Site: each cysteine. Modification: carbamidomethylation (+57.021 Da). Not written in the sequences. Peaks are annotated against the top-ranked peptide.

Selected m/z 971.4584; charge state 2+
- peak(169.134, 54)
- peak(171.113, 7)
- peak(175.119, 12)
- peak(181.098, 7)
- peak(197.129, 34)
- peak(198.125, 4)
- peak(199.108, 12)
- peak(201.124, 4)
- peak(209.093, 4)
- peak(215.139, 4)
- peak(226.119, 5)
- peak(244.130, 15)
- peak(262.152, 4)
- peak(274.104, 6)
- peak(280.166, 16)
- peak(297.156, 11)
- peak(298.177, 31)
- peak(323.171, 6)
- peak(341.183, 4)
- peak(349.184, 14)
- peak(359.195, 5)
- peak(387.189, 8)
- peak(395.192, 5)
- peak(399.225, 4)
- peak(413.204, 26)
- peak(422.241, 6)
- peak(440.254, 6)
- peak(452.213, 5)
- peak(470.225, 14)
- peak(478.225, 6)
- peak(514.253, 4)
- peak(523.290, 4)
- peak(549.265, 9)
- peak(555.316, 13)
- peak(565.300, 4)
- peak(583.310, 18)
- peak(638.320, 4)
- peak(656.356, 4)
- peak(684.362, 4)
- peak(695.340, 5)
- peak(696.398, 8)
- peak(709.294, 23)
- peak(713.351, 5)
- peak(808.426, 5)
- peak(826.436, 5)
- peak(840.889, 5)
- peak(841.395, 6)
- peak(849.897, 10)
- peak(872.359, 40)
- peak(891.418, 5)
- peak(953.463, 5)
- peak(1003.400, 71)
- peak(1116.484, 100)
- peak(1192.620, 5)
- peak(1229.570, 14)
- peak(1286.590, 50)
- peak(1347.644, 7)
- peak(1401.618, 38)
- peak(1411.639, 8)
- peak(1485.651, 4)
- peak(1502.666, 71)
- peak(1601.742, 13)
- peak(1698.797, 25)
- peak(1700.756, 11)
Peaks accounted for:
- int PV-CO, 169.134
- int GI, 171.113
- y1, 175.119
- int TP-H2O, 181.098
- int PV, 197.129
- int TP, 199.108
- int VT, 201.124
- b3-H2O, 226.119
- b3, 244.130
- y2, 262.152
- int TDG, 274.104
- int TPV-H2O, 280.166
- int TPV, 298.177
- b4-H2O, 323.171
- b4, 341.183
- y3, 349.184
- int TDGI, 387.189
- int TPVT, 399.225
- int PVTD, 413.204
- b5-H2O, 422.241
- b5, 440.254
- int PVTDG, 470.225
- y4, 478.225
- b6-H2O, 523.290
- y5, 549.265
- int PVTDGI, 583.310
- b7-H2O, 638.320
- b8-H2O, 695.340
- y6, 709.294
- b8, 713.351
- b9-H2O, 808.426
- b9, 826.436
- y15-H2O^2, 840.889
- y15-H2O^2 isotope, 841.395
- y15^2, 849.897
- y7, 872.359
- y16-H2O^2, 891.418
- y8, 1003.400
- y9, 1116.484
- y10, 1229.570
- y11, 1286.590
- y12, 1401.618
- y13-NH3, 1485.651
- y13, 1502.666
- y14, 1601.742
- y15, 1698.797
Shortlist:
  AATPVTDGIIMYCAESSR (0.99)
Matched intensity: 88% | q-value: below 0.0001

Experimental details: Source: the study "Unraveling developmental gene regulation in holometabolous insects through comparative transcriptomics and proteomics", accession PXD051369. The sample was taken from Bombyx mori. Conditions of this sample: material: whole animal; time: pupa, day 3 post-pupation; stage: pupa. The enzyme used for digestion was trypsin. Fragmentation by HCD; spectra measured on Orbitrap Exploris 480.